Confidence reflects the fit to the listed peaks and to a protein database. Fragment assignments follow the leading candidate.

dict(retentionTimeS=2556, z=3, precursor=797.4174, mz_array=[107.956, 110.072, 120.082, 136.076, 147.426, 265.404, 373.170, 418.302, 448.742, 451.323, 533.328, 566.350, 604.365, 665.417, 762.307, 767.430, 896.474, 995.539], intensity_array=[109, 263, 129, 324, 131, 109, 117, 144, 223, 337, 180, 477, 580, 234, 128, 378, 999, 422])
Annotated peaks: 451.323 is y1 +K(+304.21); 566.350 is y2 +D; 665.417 is y3 +V; 418.302 is b1 +(+304.21)-I; 533.328 is b2 +D; 604.365 is b3 +A; 767.430 is b4 +Y; 896.474 is b5 +E; 995.539 is b6 +V; 136.076 is imm(Y)
Assignment: (+304.21)-IDAYEVVEGSNDEVDK(+304.21)
Certainty: very strong, 99%
Mods: a TMTpro tag on the N-terminus and a TMTpro tag on K16 | Molecular formula: C91[13C]14H166N20[15N]4O38 | Monoisotopic mass: 2389.2146 Da | Mass error: +6.6 ppm | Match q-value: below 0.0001 | Protein's organism: Mus musculus

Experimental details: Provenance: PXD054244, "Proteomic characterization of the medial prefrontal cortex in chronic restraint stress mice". Species sampled: Mus musculus. Sample details: material: medial prefrontal cortex. Protease used: trypsin. Instrument = Orbitrap Fusion Lumos.